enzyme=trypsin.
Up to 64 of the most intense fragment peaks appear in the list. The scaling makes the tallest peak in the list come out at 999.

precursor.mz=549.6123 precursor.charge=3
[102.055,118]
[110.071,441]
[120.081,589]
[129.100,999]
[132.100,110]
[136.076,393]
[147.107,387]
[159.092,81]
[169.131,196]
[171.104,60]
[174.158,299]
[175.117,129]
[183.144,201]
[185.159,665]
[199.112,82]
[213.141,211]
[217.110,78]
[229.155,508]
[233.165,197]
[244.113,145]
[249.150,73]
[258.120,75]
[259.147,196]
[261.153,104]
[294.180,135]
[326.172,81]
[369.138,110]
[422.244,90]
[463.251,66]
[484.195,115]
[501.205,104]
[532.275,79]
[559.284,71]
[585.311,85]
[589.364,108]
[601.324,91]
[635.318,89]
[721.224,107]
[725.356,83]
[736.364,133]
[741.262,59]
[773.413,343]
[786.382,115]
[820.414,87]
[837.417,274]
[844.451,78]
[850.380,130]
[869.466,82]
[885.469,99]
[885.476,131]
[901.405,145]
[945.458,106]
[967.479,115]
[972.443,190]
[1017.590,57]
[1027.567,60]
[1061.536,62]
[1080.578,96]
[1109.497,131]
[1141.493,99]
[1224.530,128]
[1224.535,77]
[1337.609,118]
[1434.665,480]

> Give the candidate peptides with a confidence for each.
LVPLDHADSNYGAFK
Match confidence: 99%

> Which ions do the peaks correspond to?
110.071 is H immonium, 120.081 is F immonium, 136.076 is Y immonium, 294.180 is y2, 326.172 is PLD internal, 422.244 is y4, 585.311 is y5, 786.382 is y7, 901.405 is y8, 972.443 is y9, 1109.497 is y10, 1224.530 is y11, 1337.609 is y12, 1434.665 is y13